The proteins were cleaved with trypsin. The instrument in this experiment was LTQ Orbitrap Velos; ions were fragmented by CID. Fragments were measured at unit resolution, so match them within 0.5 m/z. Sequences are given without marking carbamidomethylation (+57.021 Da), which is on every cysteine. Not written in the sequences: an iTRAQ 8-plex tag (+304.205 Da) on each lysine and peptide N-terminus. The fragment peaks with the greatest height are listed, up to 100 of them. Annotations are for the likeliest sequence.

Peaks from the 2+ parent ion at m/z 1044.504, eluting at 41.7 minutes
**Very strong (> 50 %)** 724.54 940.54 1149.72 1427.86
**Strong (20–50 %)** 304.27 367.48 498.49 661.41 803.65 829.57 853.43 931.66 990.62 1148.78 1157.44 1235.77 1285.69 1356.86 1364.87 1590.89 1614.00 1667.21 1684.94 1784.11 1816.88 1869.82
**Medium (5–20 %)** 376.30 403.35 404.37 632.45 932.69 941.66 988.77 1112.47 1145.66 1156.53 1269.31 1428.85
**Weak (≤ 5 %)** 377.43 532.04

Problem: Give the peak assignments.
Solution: 498.49 y4; 724.54 y6 +PE; 853.43 y7 +E; 940.54 y8 +S; 1156.53 y10 +TD; 1285.69 y11 +E; 1356.86 y12 +A; 1427.86 y13 +A; 1614.00 y15 +GE; 1684.94 y16 +A; 404.37 b1 +V; 661.41 b4 +AGE; 803.65 b6 +AA; 932.69 b7 +E; 1148.78 b9 +TD; 1235.77 b10 +S; 1364.87 b11 +E; 1590.89 b13 +PE; 1816.88 b15 +PE; 941.66 y8 13C; 1428.85 y13 13C

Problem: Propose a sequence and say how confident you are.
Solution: VAGEAAETDSEPEPEPR
Match probability: 99%

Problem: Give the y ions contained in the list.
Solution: y4, y6, y7, y8, y10, y11, y12, y13, y15 and y16.

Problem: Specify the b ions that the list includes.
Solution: b1, b4, b6, b7, b9, b10, b11, b13 and b15.